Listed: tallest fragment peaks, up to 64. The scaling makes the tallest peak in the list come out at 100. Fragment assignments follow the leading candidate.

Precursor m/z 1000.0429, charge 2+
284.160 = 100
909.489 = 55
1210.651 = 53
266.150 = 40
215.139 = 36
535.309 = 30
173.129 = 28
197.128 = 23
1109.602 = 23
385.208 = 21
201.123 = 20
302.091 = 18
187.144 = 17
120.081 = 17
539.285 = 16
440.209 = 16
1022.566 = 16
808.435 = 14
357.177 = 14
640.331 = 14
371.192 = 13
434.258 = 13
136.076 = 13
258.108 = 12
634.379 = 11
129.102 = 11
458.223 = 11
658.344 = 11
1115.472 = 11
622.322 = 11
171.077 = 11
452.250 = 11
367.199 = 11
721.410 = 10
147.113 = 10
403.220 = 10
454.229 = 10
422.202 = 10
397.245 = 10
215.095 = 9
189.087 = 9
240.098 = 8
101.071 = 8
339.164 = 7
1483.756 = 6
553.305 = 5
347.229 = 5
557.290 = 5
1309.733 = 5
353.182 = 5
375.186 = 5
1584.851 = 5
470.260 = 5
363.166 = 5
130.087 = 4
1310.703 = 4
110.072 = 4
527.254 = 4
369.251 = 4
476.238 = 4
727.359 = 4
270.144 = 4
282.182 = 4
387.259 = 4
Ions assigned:
m/z 147.11: y1 +K
m/z 347.23: y3 +SI
m/z 434.26: y4 +S
m/z 535.31: y5 +T
m/z 634.38: y6 +V
m/z 721.41: y7 +S
m/z 808.44: y8 +S
m/z 909.49: y9 +T
m/z 1022.57: y10 +I
m/z 1109.60: y11 +S
m/z 1210.65: y12 +T
m/z 1309.73: y13 +V
m/z 1584.85: y16 +TSS
m/z 215.14: b2 +IT
m/z 129.10: y1-H2O
m/z 130.09: y1-NH3
m/z 197.13: b2-H2O
m/z 284.16: b3-H2O
m/z 397.25: b4-H2O
m/z 187.14: a2
m/z 171.08: TS-H2O internal
m/z 173.13: SI-CO internal
m/z 189.09: TS internal
m/z 201.12: SI internal
m/z 375.19: TSSV internal
m/z 403.22: TSIT internal
Peptide: ITSITSSVTSITSSVTSSIK
Probability: 99%
Mods: none | Theoretical neutral mass: 1998.0732 Da | Mass error: -1.0 ppm | Bonds covered: 14 of 19 | Taxon: Mus musculus | Neutral mass: 1998.071 Da | Specificity: one end was not made by the enzyme

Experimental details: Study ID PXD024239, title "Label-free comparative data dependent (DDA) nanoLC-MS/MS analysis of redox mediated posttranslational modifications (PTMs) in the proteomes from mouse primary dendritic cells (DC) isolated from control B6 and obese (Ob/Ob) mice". Sample species: Mus musculus. The study asks whether obesity and type 2 diabetes-like metabolic conditions increase glycation, glycoxidation and carbonylation of proteins in antigen presenting cells. Dendritic cells were isolated from leptin-deficient Ob/Ob mice and age-matched C57BL/6 controls in biological triplicates, and label-free bottom-up proteomics mapped redox-mediated post-translational modifications. Peptides were produced with trypsin as the protease. Mass spectrometer: Q Exactive HF.